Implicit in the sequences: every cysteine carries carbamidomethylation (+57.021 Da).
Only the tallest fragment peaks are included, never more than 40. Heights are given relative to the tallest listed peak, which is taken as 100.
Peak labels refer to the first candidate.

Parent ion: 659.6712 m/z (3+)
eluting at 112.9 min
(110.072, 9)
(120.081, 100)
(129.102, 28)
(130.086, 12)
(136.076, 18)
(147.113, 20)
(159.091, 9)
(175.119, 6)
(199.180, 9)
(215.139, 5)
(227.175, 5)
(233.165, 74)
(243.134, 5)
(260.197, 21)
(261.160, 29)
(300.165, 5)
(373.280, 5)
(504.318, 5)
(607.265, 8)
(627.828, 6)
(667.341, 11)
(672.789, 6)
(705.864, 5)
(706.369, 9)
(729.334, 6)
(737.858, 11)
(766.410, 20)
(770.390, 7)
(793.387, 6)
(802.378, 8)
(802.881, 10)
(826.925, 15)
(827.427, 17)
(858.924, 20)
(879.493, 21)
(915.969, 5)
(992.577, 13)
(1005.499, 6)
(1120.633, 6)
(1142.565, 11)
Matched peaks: 147.113 y1 +K; 260.197 y2 +L; 373.280 y3 +I; 504.318 y4 +M; 1005.499 y8; 1142.565 y9 +H; 737.858 y12++ +M(+15.99)GK; 802.378 y13++ +E; 858.924 y14++ +L; 261.160 b2 +FL; 129.102 y1-H2O; 130.086 y1-NH3; 705.864 y12-CH4SO++; 826.925 y14-CH4SO++; 233.165 a2; 199.180 internal LL-CO; 215.139 internal LE-CO; 227.175 internal LL; 243.134 internal LE; 110.072 imm H; 120.081 imm F; 159.091 imm W; 706.369 y12-CH4SO++ 13C; 802.881 y13++ 13C; 827.427 y14-CH4SO++ 13C
Possible sequences: {"FLLEM(+15.99)GKHDEAWMILK": "almost certain"}
Precursor error: +0.9 ppm
Intensity explained: 76%
Bond coverage: 9 of 15
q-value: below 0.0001
Protein match: Synaptic vesicle glycoprotein 2B (Sv2b, Q8BG39)
Organism: Mus musculus
Apparently also in the isolation window: GAAGALLVYDITR [z=2] - 175.119 y1; 667.341 y5; 766.410 y6; 879.493 y7; 992.577 y8; 1120.633 y10

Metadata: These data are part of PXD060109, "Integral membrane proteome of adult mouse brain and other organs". Sample origin: Mus musculus. Recorded for this sample: genotype: wild type; material: forebrain; extract: integral membrane fraction (carbonate-extracted); time: adult. Protease used: trypsin.